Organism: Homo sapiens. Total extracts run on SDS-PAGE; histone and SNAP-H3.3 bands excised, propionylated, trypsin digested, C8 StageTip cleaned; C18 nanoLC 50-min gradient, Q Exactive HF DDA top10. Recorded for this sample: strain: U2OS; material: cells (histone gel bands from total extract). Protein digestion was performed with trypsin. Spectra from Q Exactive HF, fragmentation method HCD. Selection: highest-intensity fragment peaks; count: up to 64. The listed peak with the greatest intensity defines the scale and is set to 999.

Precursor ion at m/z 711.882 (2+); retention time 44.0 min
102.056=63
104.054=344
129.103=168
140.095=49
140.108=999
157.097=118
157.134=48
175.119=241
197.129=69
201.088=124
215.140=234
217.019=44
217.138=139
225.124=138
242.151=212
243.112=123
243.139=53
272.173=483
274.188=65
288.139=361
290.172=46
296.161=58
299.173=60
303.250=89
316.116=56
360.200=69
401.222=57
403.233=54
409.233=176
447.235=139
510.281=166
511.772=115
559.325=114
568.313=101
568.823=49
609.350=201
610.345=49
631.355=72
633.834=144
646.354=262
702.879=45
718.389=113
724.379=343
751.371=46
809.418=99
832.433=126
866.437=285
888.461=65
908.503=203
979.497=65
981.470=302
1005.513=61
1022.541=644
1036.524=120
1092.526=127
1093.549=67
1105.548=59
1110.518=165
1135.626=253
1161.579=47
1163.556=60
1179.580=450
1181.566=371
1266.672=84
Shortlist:
1) GVMINK[Propionyl]DVTHPR: probable, 90%
Molecular formula: C61H103N19O18S
Theoretical neutral mass: 1421.7449 Da
Explained intensity: 42%
Bonds covered: 10 of 11
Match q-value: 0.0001
Organism: Homo sapiens
Explained peaks: 104.05 (Imm-M), 129.10 (a2), 157.10 (b2), 175.12 (y1), 272.17 (y2), 288.14 (b3), 299.17 (NK[Propionyl] internal), 401.22 (b4), 409.23 (y3), 510.28 (y4), 511.77 (y8++), 568.31 (y9++), 609.35 (y5), 633.83 (y10++), 702.88 (prec-H2O++), 724.38 (y6), 908.50 (y7), 1005.51 (y8-NH3), 1022.54 (y8), 1135.63 (y9), 1266.67 (y10)